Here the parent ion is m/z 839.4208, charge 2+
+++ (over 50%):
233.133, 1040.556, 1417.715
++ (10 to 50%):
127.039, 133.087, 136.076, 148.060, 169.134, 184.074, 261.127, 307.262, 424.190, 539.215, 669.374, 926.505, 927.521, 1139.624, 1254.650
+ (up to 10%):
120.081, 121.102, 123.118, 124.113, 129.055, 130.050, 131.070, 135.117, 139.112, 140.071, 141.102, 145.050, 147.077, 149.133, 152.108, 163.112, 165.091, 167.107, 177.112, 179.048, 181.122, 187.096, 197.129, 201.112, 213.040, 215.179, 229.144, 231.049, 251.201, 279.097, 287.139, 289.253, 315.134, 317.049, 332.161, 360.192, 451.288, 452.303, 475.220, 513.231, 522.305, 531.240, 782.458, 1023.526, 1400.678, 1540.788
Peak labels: 522.305 [y4], 669.374 [y5 +F], 782.458 [y6 +L], 926.505 [y8 +SG], 1040.556 [y9 +N], 1139.624 [y10 +V], 1254.650 [y11 +D], 1417.715 [y12 +Y], 261.127 [b2 +M[+15.9949]I], 424.190 [b3 +Y], 539.215 [b4 +D], 1023.526 [y9-17], 1400.678 [y12-17], 197.129 [b2-64], 360.192 [b3-64], 475.220 [b4-64], 233.133 [a2], 279.097 [int(YD)], 120.081 [immonium F], 136.076 [immonium Y]
Candidate: M[+15.9949]IYDVNSGLFRSFL
Match confidence: confident, 99%
Chemical formula: C77H116N18O22S
Calculated monoisotopic mass: 1676.8232 Da
Precursor error: +2.3 ppm
Backbone bonds with an ion: 8 of 13
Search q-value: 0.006
From protein: Wound-induced basic protein (At3g07230, A0A654F4Y0)
Protein's organism: Arabidopsis thaliana
Specificity: one end was not made by the enzyme
Order taken from the database: M1-I2, S7-G8, R11-L14

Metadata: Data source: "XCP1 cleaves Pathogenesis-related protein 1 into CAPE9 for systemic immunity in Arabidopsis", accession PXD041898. Organism: Arabidopsis thaliana. Recorded for this sample: material: Leaf; genotype: wild type; treatment: salicylic acid. The digesting enzyme was trypsin. Instrument | Q Exactive HF.